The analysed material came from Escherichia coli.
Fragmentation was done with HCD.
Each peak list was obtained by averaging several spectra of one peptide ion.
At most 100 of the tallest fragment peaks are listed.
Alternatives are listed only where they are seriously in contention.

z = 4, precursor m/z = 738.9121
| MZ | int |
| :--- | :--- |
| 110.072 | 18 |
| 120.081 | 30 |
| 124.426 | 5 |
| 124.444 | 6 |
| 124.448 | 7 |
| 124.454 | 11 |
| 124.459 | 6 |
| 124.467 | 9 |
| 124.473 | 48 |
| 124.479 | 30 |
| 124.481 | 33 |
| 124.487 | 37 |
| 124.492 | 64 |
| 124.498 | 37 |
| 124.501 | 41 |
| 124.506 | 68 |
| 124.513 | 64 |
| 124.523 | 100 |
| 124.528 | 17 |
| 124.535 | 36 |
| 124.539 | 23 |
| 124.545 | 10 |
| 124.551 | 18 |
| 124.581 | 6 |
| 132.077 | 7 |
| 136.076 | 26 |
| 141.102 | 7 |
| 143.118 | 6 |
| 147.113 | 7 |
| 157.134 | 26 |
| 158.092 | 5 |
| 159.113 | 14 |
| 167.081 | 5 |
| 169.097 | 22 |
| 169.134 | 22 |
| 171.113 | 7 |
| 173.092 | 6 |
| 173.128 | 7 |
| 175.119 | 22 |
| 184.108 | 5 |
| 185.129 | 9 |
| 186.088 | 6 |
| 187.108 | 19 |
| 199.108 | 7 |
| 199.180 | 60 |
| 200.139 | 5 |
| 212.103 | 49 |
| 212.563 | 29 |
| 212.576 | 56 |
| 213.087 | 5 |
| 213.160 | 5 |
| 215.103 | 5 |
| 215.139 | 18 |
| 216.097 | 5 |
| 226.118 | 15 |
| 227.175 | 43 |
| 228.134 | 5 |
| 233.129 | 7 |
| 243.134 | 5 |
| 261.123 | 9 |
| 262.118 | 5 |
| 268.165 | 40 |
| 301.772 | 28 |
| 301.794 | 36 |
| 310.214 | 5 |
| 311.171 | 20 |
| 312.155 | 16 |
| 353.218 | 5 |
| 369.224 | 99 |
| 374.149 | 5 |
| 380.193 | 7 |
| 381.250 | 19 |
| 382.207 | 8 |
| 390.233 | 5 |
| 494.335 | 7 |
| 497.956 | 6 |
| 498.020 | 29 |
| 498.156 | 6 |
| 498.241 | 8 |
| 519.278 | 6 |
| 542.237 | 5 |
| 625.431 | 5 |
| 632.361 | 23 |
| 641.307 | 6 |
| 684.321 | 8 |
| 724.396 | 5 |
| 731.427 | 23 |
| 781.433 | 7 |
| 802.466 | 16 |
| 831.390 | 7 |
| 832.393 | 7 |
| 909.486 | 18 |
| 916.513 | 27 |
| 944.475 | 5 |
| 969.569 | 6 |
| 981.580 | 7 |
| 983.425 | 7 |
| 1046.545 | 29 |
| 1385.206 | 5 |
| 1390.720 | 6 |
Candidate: LLATLLLNQTNPVDLSSLHQQNAVPPR
Posterior probability: 90%
Elemental formula: C130H218N38O40 | Monoisotopic mass: 2951.6193 Da | Intensity explained: 18% | Bonds covered: 7 of 26 | Source protein: Guanosine-5'-triphosphate,3'-diphosphate pyrophosphatase (gppA, P25552) | Protein's organism: Escherichia coli | Residues whose order the peaks leave open: A3-L6, L7-L18, Q21-V24
What each peak is: y1 175.119, y3 369.224, y7 781.433, y8 909.486, y9 1046.545, b2 227.175, b6 625.431, y1-17 158.092, b4-18 381.250, b5-18 494.335, a2 199.180, immonium H 110.072